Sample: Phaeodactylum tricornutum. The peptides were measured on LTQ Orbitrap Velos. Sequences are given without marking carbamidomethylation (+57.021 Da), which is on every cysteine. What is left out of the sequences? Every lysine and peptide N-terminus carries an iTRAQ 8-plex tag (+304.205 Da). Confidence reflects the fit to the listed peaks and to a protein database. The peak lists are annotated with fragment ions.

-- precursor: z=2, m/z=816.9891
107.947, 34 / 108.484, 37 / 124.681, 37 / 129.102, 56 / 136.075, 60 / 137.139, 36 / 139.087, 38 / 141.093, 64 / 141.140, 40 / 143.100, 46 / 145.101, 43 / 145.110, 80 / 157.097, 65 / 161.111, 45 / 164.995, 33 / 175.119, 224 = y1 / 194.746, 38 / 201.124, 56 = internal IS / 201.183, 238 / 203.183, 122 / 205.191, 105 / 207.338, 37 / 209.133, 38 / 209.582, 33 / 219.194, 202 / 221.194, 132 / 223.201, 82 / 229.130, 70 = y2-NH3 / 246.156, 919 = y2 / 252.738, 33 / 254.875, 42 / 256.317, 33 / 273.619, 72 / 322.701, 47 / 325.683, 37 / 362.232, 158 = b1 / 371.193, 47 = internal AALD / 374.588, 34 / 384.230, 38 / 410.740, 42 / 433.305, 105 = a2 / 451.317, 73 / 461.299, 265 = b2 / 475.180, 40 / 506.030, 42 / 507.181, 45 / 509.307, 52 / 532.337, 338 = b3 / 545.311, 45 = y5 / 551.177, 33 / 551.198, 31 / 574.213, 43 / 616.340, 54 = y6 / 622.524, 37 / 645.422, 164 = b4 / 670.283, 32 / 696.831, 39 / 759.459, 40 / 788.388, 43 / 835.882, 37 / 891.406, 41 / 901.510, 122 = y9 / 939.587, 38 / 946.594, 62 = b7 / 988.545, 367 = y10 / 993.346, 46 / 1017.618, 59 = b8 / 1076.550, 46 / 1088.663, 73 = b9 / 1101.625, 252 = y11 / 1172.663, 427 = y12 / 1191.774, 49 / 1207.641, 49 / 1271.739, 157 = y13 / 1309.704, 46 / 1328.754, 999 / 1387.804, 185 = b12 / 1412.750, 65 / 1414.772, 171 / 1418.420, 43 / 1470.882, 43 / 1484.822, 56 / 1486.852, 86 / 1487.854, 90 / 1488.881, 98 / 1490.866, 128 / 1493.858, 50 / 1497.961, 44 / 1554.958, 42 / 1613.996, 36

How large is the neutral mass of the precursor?
Neutral mass: 1631.964 Da; formula: (m/z − 1.00728) × 2.

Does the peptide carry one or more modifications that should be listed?
None.

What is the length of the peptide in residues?
It has 14 residues.

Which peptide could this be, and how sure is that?
1. GVAISTLAAALDAR (confidence 99%)